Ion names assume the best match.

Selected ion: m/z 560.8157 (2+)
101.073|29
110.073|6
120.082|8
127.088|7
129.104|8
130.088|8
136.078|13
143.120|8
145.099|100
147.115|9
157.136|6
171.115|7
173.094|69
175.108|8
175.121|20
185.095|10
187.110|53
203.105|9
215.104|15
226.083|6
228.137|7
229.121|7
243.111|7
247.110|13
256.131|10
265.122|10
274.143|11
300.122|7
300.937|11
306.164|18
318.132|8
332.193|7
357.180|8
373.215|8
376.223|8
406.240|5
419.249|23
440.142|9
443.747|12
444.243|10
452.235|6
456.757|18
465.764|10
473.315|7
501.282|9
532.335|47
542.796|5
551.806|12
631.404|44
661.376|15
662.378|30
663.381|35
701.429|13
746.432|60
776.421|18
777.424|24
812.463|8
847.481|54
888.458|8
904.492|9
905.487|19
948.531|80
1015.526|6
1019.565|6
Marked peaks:
ion	m/z
y1 +R	175.121
y2 +M	306.164
y3 +I	419.249
y4 +L	532.335
y5 +V	631.404
y6 +D	746.432
y7 +T	847.481
y8 +T	948.531
y9 +A	1019.565
b2 +TA	173.094
b3 +T	274.143
y8-H2O++	465.764
y9-H2O++	501.282
b3-H2O	256.131
b4-H2O	357.180
a2	145.099
prec-H2O++	551.806
internal-TT-H2O	185.095
internal-DV-CO	187.110
internal-TT	203.105
internal-DV	215.104
internal-TTD-H2O	300.122
internal-TTD	318.132
Interpretation: TATTDVLIMR, 99%
Modified residues: none
Chemical formula: C47H85N13O16S
Monoisotopic mass: 1119.5958 Da
Precursor mass error: +18.8 ppm
Intensity explained: 60%
Backbone bonds with an ion: 9 of 9
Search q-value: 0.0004
Precursor neutral mass: 1119.617 Da
Order taken from the database: none

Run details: Conditions of this sample: material: bacterial cells; medium: meat simulation medium; time: exponential growth phase. Protease used: trypsin. The fragmentation method was HCD, and the measurements were made on Q Exactive HF-X.